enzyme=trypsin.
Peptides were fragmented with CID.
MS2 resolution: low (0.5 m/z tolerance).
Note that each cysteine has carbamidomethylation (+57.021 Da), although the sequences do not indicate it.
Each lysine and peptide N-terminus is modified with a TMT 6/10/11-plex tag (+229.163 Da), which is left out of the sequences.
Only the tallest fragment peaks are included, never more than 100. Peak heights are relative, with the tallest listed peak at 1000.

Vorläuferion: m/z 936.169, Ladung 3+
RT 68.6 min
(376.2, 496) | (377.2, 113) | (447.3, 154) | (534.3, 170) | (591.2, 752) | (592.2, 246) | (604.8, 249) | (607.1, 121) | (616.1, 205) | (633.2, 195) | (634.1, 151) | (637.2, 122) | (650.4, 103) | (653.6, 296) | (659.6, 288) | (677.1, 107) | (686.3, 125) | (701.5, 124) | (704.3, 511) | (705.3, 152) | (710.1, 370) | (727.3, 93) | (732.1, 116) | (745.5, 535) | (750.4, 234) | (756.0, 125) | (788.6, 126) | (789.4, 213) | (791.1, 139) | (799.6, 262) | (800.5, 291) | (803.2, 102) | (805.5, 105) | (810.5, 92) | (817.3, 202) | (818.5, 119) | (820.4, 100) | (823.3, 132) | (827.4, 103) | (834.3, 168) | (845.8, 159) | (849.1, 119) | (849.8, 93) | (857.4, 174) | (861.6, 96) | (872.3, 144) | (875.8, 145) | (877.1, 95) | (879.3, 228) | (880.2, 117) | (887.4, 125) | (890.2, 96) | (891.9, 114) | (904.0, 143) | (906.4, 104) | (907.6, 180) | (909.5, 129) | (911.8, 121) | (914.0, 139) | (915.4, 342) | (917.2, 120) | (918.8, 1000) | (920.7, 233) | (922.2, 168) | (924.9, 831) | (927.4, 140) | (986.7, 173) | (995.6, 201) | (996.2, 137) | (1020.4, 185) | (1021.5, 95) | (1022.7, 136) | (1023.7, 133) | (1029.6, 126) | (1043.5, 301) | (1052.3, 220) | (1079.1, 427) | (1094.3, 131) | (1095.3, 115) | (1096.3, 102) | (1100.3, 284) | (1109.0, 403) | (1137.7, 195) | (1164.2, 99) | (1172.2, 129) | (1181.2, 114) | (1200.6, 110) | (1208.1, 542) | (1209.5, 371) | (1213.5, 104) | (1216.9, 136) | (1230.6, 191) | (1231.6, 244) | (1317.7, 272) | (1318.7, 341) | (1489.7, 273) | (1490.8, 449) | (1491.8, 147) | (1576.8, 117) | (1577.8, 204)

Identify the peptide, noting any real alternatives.
DYEIESQNPLASPTNTLLGSAK
Certainty: very high
Not ruled out: none

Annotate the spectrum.
y1	376.2
y1 13C	377.2
y2	447.3
y3	534.3
y4	591.2
y4 13C	592.2
b3	637.2
y11++	659.6
y5	704.3
y5 13C	705.3
b10++	710.1
b11++	745.5
b4	750.4
y6	817.3
y6 13C	818.5
y7	918.8
b16++	995.6
b7	1094.3
b7 13C	1095.3
b18++	1109.0
y10	1230.6
y21++	1231.6
y11	1317.7
b11	1489.7
b12	1576.8

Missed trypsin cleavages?
No missed cleavages.

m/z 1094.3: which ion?
m/z 1094.3: b7, the first 7 residues (DYEIESQ), charge 1+.

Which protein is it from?
FMR1-interacting protein NUFIP2 (NUFIP2, Q7Z417), residues 618 to 639.

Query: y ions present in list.
y1, y2, y3, y4, y5, y6, y7, y10, y11 and y21.